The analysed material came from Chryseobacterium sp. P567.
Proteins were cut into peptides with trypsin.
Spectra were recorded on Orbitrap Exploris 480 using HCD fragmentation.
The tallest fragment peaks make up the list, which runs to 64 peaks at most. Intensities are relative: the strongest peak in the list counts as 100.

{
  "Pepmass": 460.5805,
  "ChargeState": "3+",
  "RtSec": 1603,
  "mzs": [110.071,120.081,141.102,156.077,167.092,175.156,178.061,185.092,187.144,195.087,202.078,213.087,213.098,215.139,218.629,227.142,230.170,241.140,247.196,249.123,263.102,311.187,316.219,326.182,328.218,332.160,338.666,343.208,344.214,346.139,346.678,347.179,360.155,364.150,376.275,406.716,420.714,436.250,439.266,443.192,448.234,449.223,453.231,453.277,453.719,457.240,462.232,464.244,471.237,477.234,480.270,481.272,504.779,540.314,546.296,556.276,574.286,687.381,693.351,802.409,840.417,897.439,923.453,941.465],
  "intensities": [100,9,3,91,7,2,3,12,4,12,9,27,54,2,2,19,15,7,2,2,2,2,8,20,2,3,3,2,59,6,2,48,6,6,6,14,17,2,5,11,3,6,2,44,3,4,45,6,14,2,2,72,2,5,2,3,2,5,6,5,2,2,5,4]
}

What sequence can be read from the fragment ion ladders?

The precursor sits at m/z 460.5805 with charge 3+, so the neutral mass is 1378.720 Da.

From the C-terminus, the y series, with water plus one proton (19.018) as its origin:
y1 156.077: +137.059 = H
y2 213.098: +57.021 = G
y3 326.182: +113.084 = L/I
y4 439.266: +113.084 = L/I
y5 540.314: +101.048 = T
y6 687.381: +147.067 = F
y7 802.409: +115.028 = D
The whole peptide (MH+) lies 577.32 above the last y ion, matching an unresolved gap

b series read N-terminus first; origin at a proton (1.007):
b1 344.214: +343.207 = N with the terminal +229.16
b2 481.272: +137.058 = H
b4 693.351: +212.079 = maybe D + P; order not shown
b5 840.417: +147.066 = F
b6 941.465: +101.048 = T

b 481.272 plus y 802.409 differs from the neutral mass plus two protons by 97.05 = P

The matched peptide reads (tmt)-NHPDFTIIGH and has a calculated mass of 1378.720 Da. These steps cannot tell L from I.

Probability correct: 99%
Peak labels: 110.071 -> Imm-H; 156.077 -> y1; 481.272 -> b2; 344.214 -> b1; 213.098 -> y2; 347.179 -> b4^2+; 462.232 -> b6-H2O^2+; 453.277 -> a2; 213.087 -> int(PD); 326.182 -> y3; 420.714 -> b5^2+; 230.170 -> whole tag; 471.237 -> b6^2+; 195.087 -> y2-H2O; 185.092 -> int(PD-CO); 120.081 -> Imm-F; 316.219 -> a1; 241.140 -> b2^2+; 346.139 -> int(DFT-H2O); 364.150 -> int(DFT); 693.351 -> b4; 360.155 -> int(PDF); 464.244 -> b2-NH3; 923.453 -> b6-H2O; 802.409 -> y7; 687.381 -> y6; 439.266 -> y4; 540.314 -> y5; 941.465 -> b6; 187.144 -> int(TI-CO); 338.666 -> b4-NH3^2+; 263.102 -> int(DF); 840.417 -> b5; 249.123 -> int(FT); 215.139 -> int(TI); 574.286 -> int(PDFTI); 477.234 -> int(DFTI)